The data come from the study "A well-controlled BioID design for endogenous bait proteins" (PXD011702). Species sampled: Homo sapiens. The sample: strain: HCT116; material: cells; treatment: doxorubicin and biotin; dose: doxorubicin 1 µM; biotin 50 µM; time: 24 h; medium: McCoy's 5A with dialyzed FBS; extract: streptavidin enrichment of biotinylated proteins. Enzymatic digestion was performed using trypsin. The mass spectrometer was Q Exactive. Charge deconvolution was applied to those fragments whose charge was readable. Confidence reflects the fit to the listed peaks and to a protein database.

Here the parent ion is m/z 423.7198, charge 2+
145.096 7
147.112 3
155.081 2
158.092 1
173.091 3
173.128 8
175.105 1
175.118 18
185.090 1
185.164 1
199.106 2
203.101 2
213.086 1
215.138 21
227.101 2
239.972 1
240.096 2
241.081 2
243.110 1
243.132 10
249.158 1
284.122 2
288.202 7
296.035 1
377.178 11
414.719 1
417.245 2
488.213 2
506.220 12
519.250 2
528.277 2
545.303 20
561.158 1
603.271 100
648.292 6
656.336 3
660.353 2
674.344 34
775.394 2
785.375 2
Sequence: ATEQEIR
How sure: 0.99
Competing matches: none in contention
Chemical formula: C34H59N11O14 | Calculated mass: 845.4243 Da | Share of listed intensity explained: 34% | Measured neutral mass: 845.425 Da
Matched peaks:
| m/z | ion |
|---|---|
| 674.344 | y(5) |
| 545.303 | y(4) |
| 175.118 | y(1) |
| 145.096 | a(2) |
| 288.202 | y(2) |
| 173.091 | b(2) |
| 656.336 | y(5)-H2O |
| 417.245 | y(3) |
| 528.277 | y(4)-NH3 |
| 775.394 | y(6) |
| 284.122 | b(3)-H2O |
| 155.081 | b(2)-H2O |
| 158.092 | y(1)-NH3 |